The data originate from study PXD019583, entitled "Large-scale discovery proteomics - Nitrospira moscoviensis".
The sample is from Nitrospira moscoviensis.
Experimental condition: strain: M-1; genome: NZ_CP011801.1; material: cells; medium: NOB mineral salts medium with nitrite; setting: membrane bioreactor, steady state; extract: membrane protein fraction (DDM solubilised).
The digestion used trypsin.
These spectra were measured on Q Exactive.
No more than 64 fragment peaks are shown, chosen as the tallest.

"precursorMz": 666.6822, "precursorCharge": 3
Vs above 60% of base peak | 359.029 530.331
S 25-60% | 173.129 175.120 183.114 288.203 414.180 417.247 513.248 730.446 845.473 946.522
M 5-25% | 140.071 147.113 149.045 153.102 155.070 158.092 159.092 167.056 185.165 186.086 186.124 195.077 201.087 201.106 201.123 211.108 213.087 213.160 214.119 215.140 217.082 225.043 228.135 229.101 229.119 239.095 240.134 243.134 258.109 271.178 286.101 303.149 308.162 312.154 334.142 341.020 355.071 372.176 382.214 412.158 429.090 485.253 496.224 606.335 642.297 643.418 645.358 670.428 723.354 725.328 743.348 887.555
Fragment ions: 530.331 = y4 | 414.180 = internal PMGQ | 288.203 = y2 | 730.446 = y6 | 946.522 = y8 | 175.120 = y1 | 845.473 = y7 | 417.247 = y3 | 183.114 = a2 | 513.248 = internal PMGQV | 308.162 = b3 | 643.418 = y5 | 642.297 = internal PMGQVE | 496.224 = b5 | 271.178 = y2-NH3 | 158.092 = y1-NH3 | 211.108 = b2 | 723.354 = b7
Suggested sequence: [Gln->pyro-Glu]-QVPMGQVETVTDSLIELR (prob. 0.99)
Elemental formula: C86H144N22O30S
Calculated monoisotopic mass: 1997.0139 Da
Backbone bonds with an ion: 12 of 17
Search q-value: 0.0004
Species: Nitrospira moscoviensis
Order not shown by the fragments: Q1-V2, M4-G5, Q6-V7, E8-V10